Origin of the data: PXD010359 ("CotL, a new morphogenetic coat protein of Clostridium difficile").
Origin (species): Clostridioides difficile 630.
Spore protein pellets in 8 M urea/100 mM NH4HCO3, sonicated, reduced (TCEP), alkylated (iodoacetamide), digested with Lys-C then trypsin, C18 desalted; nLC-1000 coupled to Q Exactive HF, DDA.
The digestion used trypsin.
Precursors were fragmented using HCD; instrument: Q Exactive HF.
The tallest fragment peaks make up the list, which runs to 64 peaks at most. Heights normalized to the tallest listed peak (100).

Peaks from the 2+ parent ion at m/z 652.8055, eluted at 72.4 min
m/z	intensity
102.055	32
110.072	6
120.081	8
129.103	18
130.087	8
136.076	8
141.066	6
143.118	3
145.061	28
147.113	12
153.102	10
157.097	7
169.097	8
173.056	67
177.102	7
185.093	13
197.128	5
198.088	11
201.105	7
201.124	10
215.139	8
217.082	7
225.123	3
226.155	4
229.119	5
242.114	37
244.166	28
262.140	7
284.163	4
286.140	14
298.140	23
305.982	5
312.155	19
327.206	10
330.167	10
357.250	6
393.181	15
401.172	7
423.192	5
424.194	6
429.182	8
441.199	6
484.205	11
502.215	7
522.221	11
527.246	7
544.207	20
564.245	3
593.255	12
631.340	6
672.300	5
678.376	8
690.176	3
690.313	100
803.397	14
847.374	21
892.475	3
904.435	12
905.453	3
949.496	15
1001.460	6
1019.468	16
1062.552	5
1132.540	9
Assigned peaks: 147.11 (y1); 262.14 (y2); 393.18 (y3); 522.22 (y4); 593.26 (y5); 690.31 (y6); 803.40 (y7); 1019.47 (y9); 173.06 (b1); 286.14 (b2); 502.22 (b4); 129.10 (y1-H2O); 130.09 (y1-NH3); 672.30 (y6-H2O); 1001.46 (y9-H2O); 484.21 (b4-H2O); 145.06 (a1); 169.10 (internal PA); 197.13 (internal TL-H2O); 201.12 (internal LD-CO); 215.14 (internal TL); 217.08 (internal DT); 229.12 (internal LD); 298.14 (internal PAE); 312.16 (internal LDT-H2O); 330.17 (internal LDT); 429.18 (internal PAEM); 544.21 (internal PAEMD); 102.06 (E immonium)
Rank 1: [Carbamyl]-ELDTLPAEMDK (90%)
Mods: carbamylation on the N-terminus | Molecular formula: C54H89N13O22S | Calculated mass: 1303.5966 Da | Precursor error: -0.1 ppm | Bond coverage: 9 of 10 | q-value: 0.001 | From protein: Acyl-CoA dehydrogenase, short-chain specific (acdB, Q188I5) | Organism: Clostridioides difficile | Neutral mass: 1303.596 Da